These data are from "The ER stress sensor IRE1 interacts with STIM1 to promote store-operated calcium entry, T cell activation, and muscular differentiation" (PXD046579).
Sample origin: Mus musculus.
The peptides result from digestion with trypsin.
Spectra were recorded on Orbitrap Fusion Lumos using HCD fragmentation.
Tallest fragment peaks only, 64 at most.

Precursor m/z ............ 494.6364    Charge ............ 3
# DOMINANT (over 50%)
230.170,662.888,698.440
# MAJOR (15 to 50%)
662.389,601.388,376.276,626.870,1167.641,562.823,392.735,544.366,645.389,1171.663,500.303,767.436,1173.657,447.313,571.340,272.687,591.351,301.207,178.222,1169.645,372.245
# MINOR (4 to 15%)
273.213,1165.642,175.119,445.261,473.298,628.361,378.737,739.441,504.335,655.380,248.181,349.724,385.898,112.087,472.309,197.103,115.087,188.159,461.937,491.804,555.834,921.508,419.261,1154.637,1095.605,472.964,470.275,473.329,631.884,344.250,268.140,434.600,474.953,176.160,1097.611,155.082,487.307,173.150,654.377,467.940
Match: (+229.16)-AAQAGRPGPAK(+229.16)
Confidence: very strong
Modifications: a TMT 6/10/11-plex tag on the N-terminus and a TMT 6/10/11-plex tag on K11 | Monoisotopic mass: 1480.8880 Da | Error: -0.4 ppm | Share of listed intensity explained: 50% | Bonds covered: 10 of 10 | From protein: Serine/threonine-protein kinase VRK1 (Vrk1, Q80X41) | Protein positions: 6-16 | Order taken from the database: none
Ion assignments:
m/z 376.276: y1
m/z 447.313: y2
m/z 544.366: y3
m/z 272.687: y3 2+
m/z 601.388: y4
m/z 698.440: y5
m/z 349.724: y5 2+
m/z 491.804: y8 2+
m/z 555.834: y9 2+
m/z 591.351: y10 2+
m/z 301.207: b1
m/z 372.245: b2
m/z 500.303: b3
m/z 571.340: b4
m/z 628.361: b5
m/z 392.735: b6 2+
m/z 419.261: y6-NH3 2+
m/z 767.436: b6-NH3
m/z 921.508: b8-NH3
m/z 273.213: a1
m/z 344.250: a2
m/z 472.309: a3
m/z 155.082: int. PG
m/z 112.087: immonium R-NH3
m/z 230.170: cleaved tag